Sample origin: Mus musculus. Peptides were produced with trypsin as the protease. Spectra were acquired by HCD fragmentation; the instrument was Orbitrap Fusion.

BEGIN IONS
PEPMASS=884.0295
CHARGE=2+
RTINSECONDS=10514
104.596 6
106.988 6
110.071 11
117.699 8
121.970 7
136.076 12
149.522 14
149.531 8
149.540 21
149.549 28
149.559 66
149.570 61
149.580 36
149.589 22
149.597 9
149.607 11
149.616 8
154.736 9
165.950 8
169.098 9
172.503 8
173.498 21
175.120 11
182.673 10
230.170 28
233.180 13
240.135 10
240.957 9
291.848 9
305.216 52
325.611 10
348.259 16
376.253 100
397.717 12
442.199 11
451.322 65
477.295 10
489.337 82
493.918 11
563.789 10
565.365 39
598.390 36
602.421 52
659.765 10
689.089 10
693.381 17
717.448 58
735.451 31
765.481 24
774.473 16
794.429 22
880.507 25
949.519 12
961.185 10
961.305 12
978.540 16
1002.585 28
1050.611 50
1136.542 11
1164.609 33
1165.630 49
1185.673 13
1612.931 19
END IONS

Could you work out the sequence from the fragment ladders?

The precursor ion (m/z 884.0295, charge 2+) has a neutral mass of 1766.044 Da.

y-ion series, C-terminus onward, starting at 19.018 (water plus a proton):
y1 451.322: +432.304 = K(+304.21)
y2 565.365: +114.043 = N
y4 765.481: +200.116 = maybe L/I + S, or T + V; order not shown
y5 880.507: +115.026 = D
y7 1050.611: +170.104 = maybe A + V, or G + L/I; order not shown
Spacing between the final y ion and MH+: 716.44 = a gap that this step does not resolve

b series, read from the N-terminus, starting from a proton (1.007):
b1 376.253: +375.246 = A with the terminal +304.21
b2 489.337: +113.084 = L/I
b3 602.421: +113.084 = L/I
b4 717.448: +115.027 = tentatively D
b5 774.473: +57.025 = G
b7 1002.585: +228.112 = maybe D + L/I, or E + V, or M + P; order not shown

Across the two ladders, b 774.473 to the complement of y 880.507: 113.08 = L/I

Together the steps give [TMTpro]-ALL[gap 115.027]GLD[gap 200.116]NK[TMTpro], with each open stretch written as its mass. Each L may be isoleucine.

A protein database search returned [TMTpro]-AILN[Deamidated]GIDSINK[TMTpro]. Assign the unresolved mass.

- N[Deamidated]: calculated 115.027, observed 115.027
- SI: calculated 200.116, observed 200.116
Its calculated mass is 1766.043 Da, and the precursor gives 1766.044.

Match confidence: high, 99%
Peak assignments: 451.322 (y_1+), 565.365 (y_2+), 765.481 (y_4+), 880.507 (y_5+), 1050.611 (y_7+), 376.253 (b_1+), 489.337 (b_2+), 602.421 (b_3+), 717.448 (b_4+), 774.473 (b_5+), 1002.585 (b_7+), 1185.673 (b_9-NH3+), 348.259 (a_1+), 305.216 (intact tag)